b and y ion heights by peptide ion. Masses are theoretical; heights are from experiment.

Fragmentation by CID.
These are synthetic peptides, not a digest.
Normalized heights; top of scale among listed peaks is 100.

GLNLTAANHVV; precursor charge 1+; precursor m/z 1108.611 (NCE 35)
• mz: 354.214 | int: 1 | ion: y3
• mz: 398.240 | int: 1 | ion: b4
• mz: 468.257 | int: 3 | ion: y4
• mz: 499.287 | int: 1 | ion: b5
• mz: 539.294 | int: 2 | ion: y5
• mz: 570.325 | int: 1 | ion: b6
• mz: 610.331 | int: 3 | ion: y6
• mz: 641.362 | int: 1 | ion: b7
• mz: 711.378 | int: 2 | ion: y7
• mz: 755.405 | int: 2 | ion: b8
• mz: 824.462 | int: 2 | ion: y8
• mz: 892.464 | int: 42 | ion: b9
• mz: 938.505 | int: 4 | ion: y9
• mz: 991.532 | int: 100 | ion: b10
• mz: 1051.589 | int: 1 | ion: y10

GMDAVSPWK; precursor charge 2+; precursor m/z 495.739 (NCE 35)
• mz: 147.113 | int: 7 | ion: y1
• mz: 189.069 | int: 14 | ion: b2
• mz: 259.142 | int: 1 | ion: y4++
• mz: 304.096 | int: 16 | ion: b3
• mz: 308.676 | int: 1 | ion: y5++
• mz: 333.192 | int: 8 | ion: y2
• mz: 375.133 | int: 29 | ion: b4
• mz: 430.245 | int: 21 | ion: y3
• mz: 467.229 | int: 12 | ion: y8++
• mz: 474.202 | int: 69 | ion: b5
• mz: 517.277 | int: 100 | ion: y4
• mz: 561.234 | int: 15 | ion: b6
• mz: 616.345 | int: 42 | ion: y5
• mz: 658.286 | int: 4 | ion: b7
• mz: 687.382 | int: 19 | ion: y6
• mz: 802.409 | int: 73 | ion: y7
• mz: 844.366 | int: 22 | ion: b8

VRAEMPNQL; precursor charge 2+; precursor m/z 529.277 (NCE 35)
• mz: 256.177 | int: 3 | ion: b2
• mz: 260.160 | int: 4 | ion: y2
• mz: 294.152 | int: 1 | ion: b5++
• mz: 327.214 | int: 1 | ion: b3
• mz: 342.679 | int: 3 | ion: b6++
• mz: 374.203 | int: 2 | ion: y3
• mz: 399.700 | int: 10 | ion: b7++
• mz: 456.257 | int: 13 | ion: b4
• mz: 463.729 | int: 100 | ion: b8++
• mz: 471.256 | int: 59 | ion: y4
• mz: 479.742 | int: 1 | ion: y8++
• mz: 587.297 | int: 94 | ion: b5
• mz: 602.297 | int: 11 | ion: y5
• mz: 684.350 | int: 2 | ion: b6
• mz: 731.339 | int: 1 | ion: y6
• mz: 798.393 | int: 12 | ion: b7
• mz: 802.376 | int: 4 | ion: y7
• mz: 926.451 | int: 6 | ion: b8
• mz: 958.477 | int: 1 | ion: y8

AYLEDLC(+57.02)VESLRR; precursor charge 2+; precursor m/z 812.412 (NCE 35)
• mz: 235.108 | int: 1 | ion: b2
• mz: 331.220 | int: 1 | ion: y2
• mz: 348.192 | int: 2 | ion: b3
• mz: 380.227 | int: 1 | ion: y6++
• mz: 444.304 | int: 1 | ion: y3
• mz: 460.243 | int: 4 | ion: y7++
• mz: 477.234 | int: 1 | ion: b4
• mz: 516.785 | int: 100 | ion: y8++
• mz: 531.336 | int: 12 | ion: y4
• mz: 574.298 | int: 22 | ion: y9++
• mz: 592.261 | int: 3 | ion: b5
• mz: 638.819 | int: 4 | ion: y10++
• mz: 660.379 | int: 3 | ion: y5
• mz: 695.361 | int: 7 | ion: y11++
• mz: 705.345 | int: 4 | ion: b6
• mz: 725.356 | int: 1 | ion: b12++
• mz: 759.447 | int: 5 | ion: y6
• mz: 865.376 | int: 2 | ion: b7
• mz: 919.478 | int: 3 | ion: y7
• mz: 964.444 | int: 2 | ion: b8
• mz: 1032.562 | int: 4 | ion: y8
• mz: 1093.487 | int: 3 | ion: b9
• mz: 1147.589 | int: 2 | ion: y9
• mz: 1180.519 | int: 1 | ion: b10
• mz: 1276.631 | int: 1 | ion: y10
• mz: 1293.603 | int: 1 | ion: b11
• mz: 1389.715 | int: 1 | ion: y11
• mz: 1449.704 | int: 12 | ion: b12

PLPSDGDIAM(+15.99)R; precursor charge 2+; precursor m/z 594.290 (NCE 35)
• mz: 175.119 | int: 1 | ion: y1
• mz: 211.144 | int: 7 | ion: b2
• mz: 308.197 | int: 1 | ion: b3
• mz: 311.155 | int: 1 | ion: y5++
• mz: 322.154 | int: 1 | ion: y2
• mz: 393.191 | int: 1 | ion: y3
• mz: 395.229 | int: 1 | ion: b4
• mz: 397.179 | int: 1 | ion: y7++
• mz: 489.221 | int: 100 | ion: y9++
• mz: 506.276 | int: 3 | ion: y4
• mz: 510.256 | int: 4 | ion: b5
• mz: 545.763 | int: 3 | ion: y10++
• mz: 567.277 | int: 1 | ion: b6
• mz: 621.302 | int: 1 | ion: y5
• mz: 678.324 | int: 6 | ion: y6
• mz: 682.304 | int: 1 | ion: b7
• mz: 793.351 | int: 2 | ion: y7
• mz: 795.388 | int: 1 | ion: b8
• mz: 866.425 | int: 1 | ion: b9
• mz: 880.383 | int: 2 | ion: y8
• mz: 977.436 | int: 43 | ion: y9
• mz: 1013.461 | int: 1 | ion: b10
• mz: 1090.520 | int: 1 | ion: y10